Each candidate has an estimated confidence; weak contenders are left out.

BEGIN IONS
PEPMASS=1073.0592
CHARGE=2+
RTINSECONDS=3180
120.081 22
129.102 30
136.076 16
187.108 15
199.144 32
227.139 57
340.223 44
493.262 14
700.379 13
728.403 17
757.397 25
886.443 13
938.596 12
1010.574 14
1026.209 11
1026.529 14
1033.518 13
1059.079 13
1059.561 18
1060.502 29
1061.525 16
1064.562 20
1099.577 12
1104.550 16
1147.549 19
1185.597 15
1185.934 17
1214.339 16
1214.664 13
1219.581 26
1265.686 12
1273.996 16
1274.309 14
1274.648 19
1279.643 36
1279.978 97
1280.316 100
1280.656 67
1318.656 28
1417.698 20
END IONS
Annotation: 1318.66 = y(12), 1219.58 = y(11), 757.40 = y(7), 120.08 = immonium F, 1417.70 = y(13), 1064.56 = parent-NH3++, 728.40 = b(7), 1104.55 = y(10), 700.38 = y(6), 1033.52 = y(9), 886.44 = y(8)
Interpretation: MVDGVLLVVDAFEGPQAQTR
Assignment confidence: high, 90%
Calculated monoisotopic mass: 2144.0936 Da; Matched intensity: 21%; Bond coverage: 8 of 19; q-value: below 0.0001; Protein: Large ribosomal subunit assembly factor BipA (bipA, B2UQ24); Position in protein: 93-112; Taxon: Akkermansia muciniphila; Measured neutral mass: 2144.104 Da

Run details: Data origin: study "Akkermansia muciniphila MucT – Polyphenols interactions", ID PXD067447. The specimen is from Akkermansia muciniphila ATCC BAA-835. Sample details: strain: MucT (ATCC BAA-835); material: cells; medium: basal medium; treatment: vehicle control; time: 12 h. Digestion of the proteins employed trypsin. Fragmentation was carried out by HCD, with Orbitrap Exploris 480 as the instrument.